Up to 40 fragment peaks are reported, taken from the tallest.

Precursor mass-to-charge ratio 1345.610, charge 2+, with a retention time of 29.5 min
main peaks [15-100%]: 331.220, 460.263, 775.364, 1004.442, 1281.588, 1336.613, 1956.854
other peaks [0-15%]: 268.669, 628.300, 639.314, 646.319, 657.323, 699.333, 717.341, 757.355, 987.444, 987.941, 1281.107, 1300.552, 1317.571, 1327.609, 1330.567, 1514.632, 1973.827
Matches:
1. ESLSSAAAPASATSAAPSEGGDEADERR: strong, 90%
Modified residues: none
Backbone bonds with an ion: 7 of 27
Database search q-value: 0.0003
Source protein: MaoC domain protein (MXAN_4672, Q1D3D5)
Organism: Myxococcus xanthus
Measured neutral mass: 2689.205 Da
Peak labels:
1336.613 → precursor-18^2
460.263 → y3
775.364 → y6
331.220 → y2
1956.854 → y20-17
1004.442 → y9
987.941 → y20^2 13C
1300.552 → y12-17
757.355 → y6-18
987.444 → y20^2
699.333 → b8-18
628.300 → b7-18
646.319 → y5
1317.571 → y12
717.341 → b8

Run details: Species: Myxococcus xanthus DK 1622. Experimental condition: strain: DK1622 derivative. Protease for the digest: trypsin. Spectra were acquired on Q Exactive.